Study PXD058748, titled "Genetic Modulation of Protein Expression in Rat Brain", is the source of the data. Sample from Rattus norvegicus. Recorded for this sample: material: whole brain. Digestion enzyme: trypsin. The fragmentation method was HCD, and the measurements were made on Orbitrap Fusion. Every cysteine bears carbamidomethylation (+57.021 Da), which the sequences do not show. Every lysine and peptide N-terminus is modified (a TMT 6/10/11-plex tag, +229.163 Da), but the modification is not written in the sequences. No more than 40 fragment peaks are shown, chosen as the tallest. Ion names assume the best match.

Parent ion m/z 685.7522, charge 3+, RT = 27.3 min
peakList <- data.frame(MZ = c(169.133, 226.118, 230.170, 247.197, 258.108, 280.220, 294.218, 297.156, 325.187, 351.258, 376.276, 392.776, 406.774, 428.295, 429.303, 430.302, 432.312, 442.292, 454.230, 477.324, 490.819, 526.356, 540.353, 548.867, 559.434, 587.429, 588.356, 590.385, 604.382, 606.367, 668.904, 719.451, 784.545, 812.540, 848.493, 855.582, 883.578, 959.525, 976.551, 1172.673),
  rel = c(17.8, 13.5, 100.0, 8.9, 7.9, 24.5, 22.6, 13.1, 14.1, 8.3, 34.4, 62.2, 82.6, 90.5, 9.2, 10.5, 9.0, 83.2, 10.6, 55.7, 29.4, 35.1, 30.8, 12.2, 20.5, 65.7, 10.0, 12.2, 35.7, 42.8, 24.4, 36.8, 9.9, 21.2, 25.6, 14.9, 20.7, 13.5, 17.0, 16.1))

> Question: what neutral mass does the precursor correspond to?
2054.235 Da, the result of (m/z minus 1.00728) times 3.

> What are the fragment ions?
226.118 = int PQ, 230.170 = tag ion, 258.108 = int QE, 294.218 = b1++, 297.156 = int PQA, 325.187 = int PVQ, 376.276 = y1, 406.774 = b3++, 442.292 = b4++, 454.230 = int PVQE, 477.324 = y2, 490.819 = b5++, 540.353 = b6++, 559.434 = a1, 587.429 = b1, 588.356 = y3-H2O, 604.382 = b7++, 606.367 = y3, 668.904 = b8++, 719.451 = y4, 784.545 = a3, 812.540 = b3, 848.493 = y5, 855.582 = a4, 883.578 = b4, 959.525 = y6-NH3, 976.551 = y6, 1172.673 = y8

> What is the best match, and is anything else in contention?
KPQAPVQELETK (prob. 99%)

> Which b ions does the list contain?
b1, b3, b4, b5, b6, b7 and b8.

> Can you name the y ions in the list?
y1, y2, y3, y4, y5, y6 and y8.